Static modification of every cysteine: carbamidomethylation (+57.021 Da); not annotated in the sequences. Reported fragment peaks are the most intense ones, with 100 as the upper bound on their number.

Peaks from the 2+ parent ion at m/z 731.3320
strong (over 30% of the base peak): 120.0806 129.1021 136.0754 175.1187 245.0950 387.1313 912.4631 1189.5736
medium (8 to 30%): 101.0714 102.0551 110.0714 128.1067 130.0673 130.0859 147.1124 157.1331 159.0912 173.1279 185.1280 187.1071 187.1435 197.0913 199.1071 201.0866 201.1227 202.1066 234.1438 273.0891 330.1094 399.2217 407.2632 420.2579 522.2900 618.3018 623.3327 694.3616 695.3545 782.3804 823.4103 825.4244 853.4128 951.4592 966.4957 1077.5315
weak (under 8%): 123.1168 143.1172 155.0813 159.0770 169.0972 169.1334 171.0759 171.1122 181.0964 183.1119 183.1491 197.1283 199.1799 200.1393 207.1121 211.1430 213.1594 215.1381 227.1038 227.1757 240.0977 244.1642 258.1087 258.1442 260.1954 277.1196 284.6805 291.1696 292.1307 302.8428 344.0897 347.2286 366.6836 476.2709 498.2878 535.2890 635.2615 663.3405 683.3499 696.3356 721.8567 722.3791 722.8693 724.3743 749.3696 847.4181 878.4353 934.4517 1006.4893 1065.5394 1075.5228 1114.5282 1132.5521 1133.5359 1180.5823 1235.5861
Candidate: [Delta:H(2)C(2)]-DMGGYSTTTDFIK - 0.85
PTMs: an acetaldehyde adduct on the N-terminus
Precursor error: +0.1 ppm
Bond coverage: 11 of 12
Source protein: Isocitrate dehydrogenase [NAD] subunit, mitochondrial (Idh3b, Q91VA7)
Protein's organism: Mus musculus
Precursor neutral mass: 1460.649 Da
Residues whose order the peaks leave open: D1-M2
Assigned peaks: 147.1124 = y1; 260.1954 = y2; 407.2632 = y3; 522.2900 = y4; 623.3327 = y5; 724.3743 = y6; 825.4244 = y7; 912.4631 = y8; 1075.5228 = y9; 1132.5521 = y10; 1189.5736 = y11; 273.0891 = b2; 330.1094 = b3; 387.1313 = b4; 129.1021 = y1-18; 130.0859 = y1-17; 1114.5282 = y10-18; 245.0950 = a2; 120.0806 = immonium F; 136.0754 = immonium Y

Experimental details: The sample under study is from Mus musculus. Proteolysis: trypsin. The experiment used HCD for fragmentation.